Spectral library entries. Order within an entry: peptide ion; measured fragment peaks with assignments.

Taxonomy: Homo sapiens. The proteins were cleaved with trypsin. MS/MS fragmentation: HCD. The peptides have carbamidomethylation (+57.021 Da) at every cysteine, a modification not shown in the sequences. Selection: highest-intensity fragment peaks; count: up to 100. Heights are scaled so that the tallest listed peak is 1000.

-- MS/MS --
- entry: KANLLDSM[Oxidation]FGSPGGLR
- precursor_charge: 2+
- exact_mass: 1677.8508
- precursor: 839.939
m/z	abundance	Ion
129.1026	127
132.0771	17
132.9941	19
135.7573	16
136.0754	20
173.1281	20
175.1192	49	y1
180.1122	17
186.0879	25	int(AN)
197.1655	32
200.1408	43	b2
212.1015	23	int(PGG)
213.4279	20
226.0828	40
226.1810	17
228.1351	30	int(NL)
243.1100	181
246.2250	19
277.1549	24
297.1570	57	b3-NH3
299.1719	46	int(ANL)
342.1785	38
348.1925	53
350.9839	152
382.2485	27
387.2157	24
399.2719	46	a4
410.2416	98	b4-NH3
427.0982	160
427.2683	58	b4
480.2393	34
482.2746	38	y5-NH3
499.2983	245	y5
509.9878	36
512.3587	40	a5
540.3514	129	b5
586.3304	38	y6
595.3314	36
643.3510	157	y7
655.3752	214	b6
656.3900	33
742.4092	30	b7
790.4282	168	y8
799.4342	106
807.9366	1000	precursor-CH4SO²⁺
822.3876	36
830.9251	127	precursor-H2O²⁺
873.4624	60	y9-CH4SO
877.5359	36
960.4916	286	y10-CH4SO
1020.5009	204
1024.4868	295	y10
1075.5095	240	b10-H2O
1134.5425	34
1139.5195	325	y11
1188.6006	190	y12-CH4SO
1252.5927	219	y12
1301.6909	36	y13-CH4SO
1381.5530	35
1486.7887	33
Reliability: near certain, 99%

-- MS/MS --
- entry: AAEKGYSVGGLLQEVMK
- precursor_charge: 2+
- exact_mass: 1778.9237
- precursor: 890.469
m/z	abundance	Ion
101.0713	36	Q immonium
102.0553	113	E immonium
104.0530	38	M immonium
110.0715	31
115.0868	83	a2
120.0809	47
129.1022	1000	y1-H2O
130.0862	83	y1-NH3
136.0755	60	Y immonium
143.0814	238	b2
147.0771	23
147.1126	211	y1
159.0916	36
175.0709	22
201.0870	27	int(AE)
201.1235	46	int(EV-CO)
229.1178	28	int(EV)
240.1338	439	int(EK-H2O)
242.1499	54	int(LQ)
258.1085	69	int(QE)
258.1450	117	int(EK)
260.1415	42	y2-H2O
272.1239	116	b3
278.1531	289	y2
289.1513	22
297.1562	22	int(EKG-H2O)
311.1721	22	int(AEK-H2O)
315.1653	45	int(EKG)
329.1823	40	int(AEK)
339.1659	29	int(QEV-H2O)
341.2185	25	int(GGLL)
357.1761	54	int(QEV)
371.1939	33	int(LQE)
377.2218	149	y3
400.2186	84	b4
418.2111	21
424.2198	22
436.2198	23	int(KGYS)
439.2294	112	b5-H2O
457.2396	181	b5
470.2638	32	int(LQEV)
478.2309	21	int(EKGY)
488.2531	27	y4-H2O
506.2649	145	y4
507.2615	37
517.2739	47	b11²⁺
535.2877	46
574.3089	21
592.3080	100	a6
598.3156	39
602.2962	26	b6-H2O
616.3073	49	y5-H2O
617.3008	57	y5-NH3
620.3029	191	b6
634.3223	132	y5
664.3339	28
689.3307	26	b7-H2O
697.3878	63
702.3610	87	b14²⁺
707.3336	85	b7
747.4048	134	y6
754.9093	234	y14²⁺
762.4142	25
766.4028	31
778.4075	26	a8
784.4188	22
788.3961	46	b8-H2O
806.4027	113	b8
810.4203	22	y15-H2O²⁺
810.9292	30	y15-H2O²⁺ M+1
819.4301	51	y15²⁺
828.4267	25
854.9528	23	y16²⁺
855.4534	33	y16²⁺ M+1
860.4922	34	y7
863.4332	27
872.4442	21
873.4564	40
875.4811	28
881.4668	49	precursor-H2O²⁺
881.9626	66	precursor-NH3²⁺
917.5120	93	y8
920.4413	41	b10
974.5323	474	y9
1004.5130	23
1005.5364	30	a11
1015.5356	29
1033.5295	97	b11
1073.6025	159	y10
1128.5966	23	b12-H2O
1146.6116	66	b12
1160.6343	323	y11
1274.6647	28	b13
1323.6986	133	y12
1362.7023	21	y13-H2O
1363.7168	30	y13-H2O M+1
1380.7190	431	y13
1403.7206	51	b14
1502.7773	39	b15
1508.8008	38	y14
Reliability: near certain, 99%

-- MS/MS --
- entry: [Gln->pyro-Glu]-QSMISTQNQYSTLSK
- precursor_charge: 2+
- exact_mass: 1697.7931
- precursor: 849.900
m/z	abundance	Ion
120.9483	24
129.0528	24
129.1021	96	y1-H2O
129.2513	25
130.0863	52	y1-NH3
147.1119	133	y1
179.8539	25
183.1134	65	int(IS-H2O)
201.1239	59	int(IS)
216.1353	63	y2-H2O
234.1446	506	y2
294.9514	170
312.1017	257	b3-H2O
330.1121	676	b3
347.2295	237	y3
415.2007	1000	a4
443.1973	576	b4
448.2759	303	y4
473.2369	93
512.2219	138	b5-H2O
530.2269	345	b5
535.3081	584	y5
613.2643	58	b6-H2O
698.3753	374	y6
826.4331	153	y7
940.4750	542	y8
1051.5138	94	y9-NH3
1068.5349	243	y9
1086.9330	56
1164.5010	168	b10
1169.5715	309	y10
1203.5571	90
1220.5945	245
1239.6040	70
1256.6161	760	y11
1257.5979	414
1504.3687	71
1668.2588	55
Reliability: very likely, 90%

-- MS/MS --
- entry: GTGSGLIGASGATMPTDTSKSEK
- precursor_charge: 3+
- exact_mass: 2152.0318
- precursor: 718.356
m/z	abundance	Ion
129.1030	38	y1-H2O
131.0825	44	a2
136.0766	73
141.0668	27	b2-H2O
146.3407	19
147.1140	51	y1
158.0932	26
159.0776	68	b2
160.5361	22
198.0888	39	b3-H2O
199.1812	26
235.6057	29
238.6472	27
240.0993	63
255.1109	32
258.1098	71
292.1315	72
299.1380	29
313.0247	48
315.1692	32	int(GSGL)
342.1428	46	b5-H2O
344.1582	37
363.1909	38	y3
369.1564	29
400.2558	34
406.0921	100
430.1796	53
437.2178	63
455.2293	276	b6-H2O
473.2417	62	b6
487.7430	36	y9-H2O²⁺
496.7520	185	y9²⁺
546.7905	54
568.3119	73	b7-H2O
578.3134	49	y5
630.3026	38
654.7741	64
674.8530	72
679.3677	53	y6
720.3425	63	y14²⁺
735.3447	36
738.8853	157
784.3753	402	y16²⁺
794.3967	74	y7
802.9105	127
840.9098	319	y17²⁺
858.4212	51
867.4371	70
948.4867	57
955.8448	44
992.4963	1000	y9
1012.5054	52	b13-H2O
1123.5393	133	y10
1224.5737	130
1352.6608	49	y13
1792.3801	46
Reliability: near certain, 99%